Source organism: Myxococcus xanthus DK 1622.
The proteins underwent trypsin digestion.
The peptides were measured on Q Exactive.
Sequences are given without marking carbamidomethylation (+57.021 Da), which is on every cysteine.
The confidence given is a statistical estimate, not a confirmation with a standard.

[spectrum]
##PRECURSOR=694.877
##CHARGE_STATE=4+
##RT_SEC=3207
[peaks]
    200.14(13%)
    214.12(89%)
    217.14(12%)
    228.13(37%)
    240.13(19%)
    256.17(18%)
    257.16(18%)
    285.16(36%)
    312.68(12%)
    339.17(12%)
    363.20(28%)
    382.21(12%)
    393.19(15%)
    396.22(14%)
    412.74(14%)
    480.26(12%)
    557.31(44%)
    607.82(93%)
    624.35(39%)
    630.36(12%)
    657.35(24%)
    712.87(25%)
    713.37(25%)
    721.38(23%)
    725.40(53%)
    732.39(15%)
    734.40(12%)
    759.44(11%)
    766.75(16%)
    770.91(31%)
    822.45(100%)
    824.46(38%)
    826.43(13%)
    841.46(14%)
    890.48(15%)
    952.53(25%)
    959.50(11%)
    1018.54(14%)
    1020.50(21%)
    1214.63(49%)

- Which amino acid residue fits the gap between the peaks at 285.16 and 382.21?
  The peaks are 97.05 apart, matching proline (P) with residue mass 97.05.

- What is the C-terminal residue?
  R, arginine.

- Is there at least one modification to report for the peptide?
  No, nothing to report.

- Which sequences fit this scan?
  * AAAAPPPPPAPAVQVQVPASHPTPPPSAR, 99%

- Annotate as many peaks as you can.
  624.35 y6 | 312.68 y6²⁺ | 725.40 y7 +T | 363.20 y7²⁺ | 822.45 y8 +P | 959.50 y9 +H | 480.26 y9²⁺ | 1214.63 y12 +PAS | 607.82 y12²⁺ | 657.35 y13²⁺ +V | 721.38 y14²⁺ +Q | 770.91 y15²⁺ +V | 734.40 y22³⁺ | 766.75 y23³⁺ +P | 214.12 b3 +AAA | 285.16 b4 +A | 382.21 b5 +P | 841.46 b10 | 712.87 y14-NH3²⁺ | 826.43 y16-NH3²⁺ | 257.16 a4 | 200.14 int VQ-CO | 228.13 int VQ | 240.13 int AAP | 393.19 int PASH | 396.22 int PAVQ | 557.31 int PPPPPA | 713.37 y14-NH3²⁺ iso1